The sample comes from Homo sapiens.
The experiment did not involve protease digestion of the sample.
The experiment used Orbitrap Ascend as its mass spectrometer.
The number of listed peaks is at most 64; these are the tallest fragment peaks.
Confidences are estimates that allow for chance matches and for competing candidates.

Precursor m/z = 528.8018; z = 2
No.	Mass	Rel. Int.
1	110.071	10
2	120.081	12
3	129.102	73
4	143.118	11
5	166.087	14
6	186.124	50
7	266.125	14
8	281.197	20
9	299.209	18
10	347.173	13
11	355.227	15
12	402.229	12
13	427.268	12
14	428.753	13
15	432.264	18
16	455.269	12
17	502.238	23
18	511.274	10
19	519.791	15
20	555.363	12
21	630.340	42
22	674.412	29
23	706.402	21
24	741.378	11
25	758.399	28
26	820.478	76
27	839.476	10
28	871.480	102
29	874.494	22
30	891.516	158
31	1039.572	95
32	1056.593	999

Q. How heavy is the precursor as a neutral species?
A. 1055.589 Da, from (m/z − 1.00728) × 2.

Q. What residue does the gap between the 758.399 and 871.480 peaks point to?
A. The step is 113.081; leucine or isoleucine (L/I) has residue mass 113.084 and matches it.

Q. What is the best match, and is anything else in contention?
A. GKLQKHQAF
Estimated probability: 99%

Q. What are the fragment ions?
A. 110.071 is imm(H), 120.081 is imm(F), 166.087 is y1, 186.124 is b2, 281.197 is b3-H2O, 299.209 is b3, 347.173 is y3-H2O, 402.229 is b7-NH3++, 427.268 is b4, 502.238 is y4, 555.363 is b5, 630.340 is y5, 674.412 is b6-H2O, 758.399 is y6, 820.478 is b7, 871.480 is y7, 874.494 is b8-NH3, 891.516 is b8, 1056.593 is prec

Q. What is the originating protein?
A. Spectrin alpha chain, non-erythrocytic 1 (SPTAN1, Q13813), residues 80 to 88.